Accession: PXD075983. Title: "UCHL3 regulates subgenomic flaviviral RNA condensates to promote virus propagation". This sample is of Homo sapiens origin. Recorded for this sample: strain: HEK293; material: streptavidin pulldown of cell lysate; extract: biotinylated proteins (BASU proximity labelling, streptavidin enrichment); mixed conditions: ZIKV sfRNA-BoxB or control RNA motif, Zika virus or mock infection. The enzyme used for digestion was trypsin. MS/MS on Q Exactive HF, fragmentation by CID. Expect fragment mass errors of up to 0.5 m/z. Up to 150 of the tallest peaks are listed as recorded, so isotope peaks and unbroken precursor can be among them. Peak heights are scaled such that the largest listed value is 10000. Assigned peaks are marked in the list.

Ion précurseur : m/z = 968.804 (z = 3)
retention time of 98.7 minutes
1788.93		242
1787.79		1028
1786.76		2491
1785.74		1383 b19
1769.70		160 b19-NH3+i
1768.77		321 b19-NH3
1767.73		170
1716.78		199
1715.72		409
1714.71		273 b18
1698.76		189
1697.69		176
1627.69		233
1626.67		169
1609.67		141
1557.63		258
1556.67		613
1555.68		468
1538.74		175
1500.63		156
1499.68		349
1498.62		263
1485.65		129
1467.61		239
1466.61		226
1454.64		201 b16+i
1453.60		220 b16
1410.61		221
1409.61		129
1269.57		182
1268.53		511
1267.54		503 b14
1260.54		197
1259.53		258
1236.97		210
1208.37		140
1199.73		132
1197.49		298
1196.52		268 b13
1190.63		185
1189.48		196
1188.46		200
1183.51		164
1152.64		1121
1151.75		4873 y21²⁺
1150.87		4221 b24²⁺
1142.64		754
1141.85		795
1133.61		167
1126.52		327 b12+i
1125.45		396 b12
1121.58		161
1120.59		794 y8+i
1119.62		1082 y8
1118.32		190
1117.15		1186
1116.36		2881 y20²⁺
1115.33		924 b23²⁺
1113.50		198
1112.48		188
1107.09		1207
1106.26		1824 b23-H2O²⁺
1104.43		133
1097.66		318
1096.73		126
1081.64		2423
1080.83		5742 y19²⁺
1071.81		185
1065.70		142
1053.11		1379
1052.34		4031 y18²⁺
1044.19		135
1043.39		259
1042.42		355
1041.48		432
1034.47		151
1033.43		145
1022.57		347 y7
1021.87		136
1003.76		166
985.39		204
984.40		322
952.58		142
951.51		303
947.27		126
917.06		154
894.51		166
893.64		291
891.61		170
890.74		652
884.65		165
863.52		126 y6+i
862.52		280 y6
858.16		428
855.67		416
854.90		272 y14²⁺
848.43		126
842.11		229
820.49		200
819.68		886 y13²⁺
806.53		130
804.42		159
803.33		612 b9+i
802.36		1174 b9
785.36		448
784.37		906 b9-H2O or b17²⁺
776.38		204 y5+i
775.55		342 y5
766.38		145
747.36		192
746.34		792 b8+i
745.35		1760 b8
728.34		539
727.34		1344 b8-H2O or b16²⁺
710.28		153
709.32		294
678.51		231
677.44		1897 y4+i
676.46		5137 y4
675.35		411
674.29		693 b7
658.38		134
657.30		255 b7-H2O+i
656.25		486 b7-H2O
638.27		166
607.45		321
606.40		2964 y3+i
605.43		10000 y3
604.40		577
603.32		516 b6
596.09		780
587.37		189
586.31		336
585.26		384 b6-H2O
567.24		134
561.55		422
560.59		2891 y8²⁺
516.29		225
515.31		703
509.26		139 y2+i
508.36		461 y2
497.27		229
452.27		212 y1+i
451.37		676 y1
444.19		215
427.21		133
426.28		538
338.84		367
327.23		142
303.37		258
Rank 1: TEDSGLAAGPPEAAGENFAPC[+57.0215]SVAPGK[+304.2071] (confidence 99%)
Chemical formula: C118[13C]7H195N31[15N]2O44S; Calculated monoisotopic mass: 2903.3932 Da; Bonds covered: 17 of 26; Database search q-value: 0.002; From protein: FLYWCH family member 2 (FLYWCH2, Q96CP2); Location: 112-138; Species: Homo sapiens; Order not fixed by the main ion series: T1-L6, P10-E12, G15-E16, N17-F18